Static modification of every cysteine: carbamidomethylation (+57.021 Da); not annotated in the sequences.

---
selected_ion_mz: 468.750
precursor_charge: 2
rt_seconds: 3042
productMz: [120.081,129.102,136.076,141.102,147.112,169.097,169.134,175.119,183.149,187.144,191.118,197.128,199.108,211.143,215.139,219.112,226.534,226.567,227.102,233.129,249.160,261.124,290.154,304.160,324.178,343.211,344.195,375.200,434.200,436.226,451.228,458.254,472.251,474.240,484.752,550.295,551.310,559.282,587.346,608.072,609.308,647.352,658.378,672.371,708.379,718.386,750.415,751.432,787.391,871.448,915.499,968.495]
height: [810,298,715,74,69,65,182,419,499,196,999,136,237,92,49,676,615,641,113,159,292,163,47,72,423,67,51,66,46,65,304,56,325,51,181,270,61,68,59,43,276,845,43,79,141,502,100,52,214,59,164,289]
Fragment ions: 175.119 [y1], 304.160 [y2], 451.228 [y3], 550.295 [y4], 647.352 [y5], 324.178 [y5^2], 718.386 [y6], 219.112 [b2], 434.200 [y3-NH3], 191.118 [a2], 141.102 [internal-AP-CO], 169.097 [internal-AP], 169.134 [internal-PV-CO], 197.128 [internal-PV], 344.195 [internal-PVF], 120.081 [imm(F)]
Top hit: AFAPVFER (confidence 99%)
Intensity explained: 47%; Cleavages seen: 6 of 7; Neutral mass: 935.485 Da; Order not fixed by the main ion series: A1-F2
Probably mixed in: YLTIKDLSPAER [z=3] - 375.200 [y3], 472.251 [y4], 559.282 [y5], 787.391 [y7]

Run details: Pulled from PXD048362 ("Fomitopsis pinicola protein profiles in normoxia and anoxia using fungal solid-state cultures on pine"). The origin of the sample is Fomitopsis pinicola. Enzyme used for proteolysis: trypsin. Mass spectrometer: Orbitrap Exploris 480.